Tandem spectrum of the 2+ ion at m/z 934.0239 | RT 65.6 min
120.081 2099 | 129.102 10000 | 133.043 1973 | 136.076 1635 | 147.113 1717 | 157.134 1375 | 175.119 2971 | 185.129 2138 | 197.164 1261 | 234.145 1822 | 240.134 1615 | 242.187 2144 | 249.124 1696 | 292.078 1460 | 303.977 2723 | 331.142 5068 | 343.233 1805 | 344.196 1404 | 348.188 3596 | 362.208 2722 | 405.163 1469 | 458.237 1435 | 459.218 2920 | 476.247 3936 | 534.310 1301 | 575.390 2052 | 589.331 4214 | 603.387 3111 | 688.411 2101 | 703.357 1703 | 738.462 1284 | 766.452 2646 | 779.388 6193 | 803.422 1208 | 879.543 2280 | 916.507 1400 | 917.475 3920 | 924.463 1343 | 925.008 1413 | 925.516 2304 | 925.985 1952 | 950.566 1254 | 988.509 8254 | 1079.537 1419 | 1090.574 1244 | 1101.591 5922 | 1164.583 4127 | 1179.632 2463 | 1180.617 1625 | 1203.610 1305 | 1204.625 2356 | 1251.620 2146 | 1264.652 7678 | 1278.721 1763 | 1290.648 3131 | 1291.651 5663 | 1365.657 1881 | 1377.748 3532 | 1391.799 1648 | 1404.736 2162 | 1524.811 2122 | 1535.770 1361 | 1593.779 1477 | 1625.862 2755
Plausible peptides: {"KLTFLYLANDVIQNSK": "very high, 99%"}
Mods: none
Share of listed intensity explained: 61%
Bond coverage: 14 of 15
Measured neutral mass: 1866.033 Da
Matched peaks:
  129.10 y1-H2O+
  988.51 y9+
  1264.65 y11+
  1101.59 y10+
  589.33 y5+
  476.25 y4+
  917.48 y8+
  348.19 y3+
  1377.75 y12+
  603.39 b5+
  459.22 y4-NH3+
  1625.86 y14+
  362.21 int LTF
  766.45 b6+
  1179.63 b10+
  925.52 prec-NH3++
  879.54 b7+
  242.19 b2+
  185.13 int LA
  1524.81 y13+
  120.08 imm. F
  575.39 a5+
  234.15 y2+
  343.23 b3+
  1278.72 b11+
  147.11 y1+
  249.12 int TF
  1391.80 b12+
  136.08 imm. Y
  458.24 y4-H2O+
  925.01 prec-H2O++
  344.20 int LTF-H2O
  157.13 int LA-CO
  950.57 b8+
  803.42 y7+
Probably co-isolated: AVC(+57.02)MLSNTTAIAEAWAR (2+, m/z 932.96): y1+ 175.12, b3+ 331.14, y6+ 703.36, y11+ 1203.61, y12+ 1290.65

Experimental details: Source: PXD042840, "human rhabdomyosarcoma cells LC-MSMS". Taxon: Homo sapiens. Recorded for this sample: run type: blank. The digesting enzyme was trypsin. Measured on Q Exactive HF (HCD).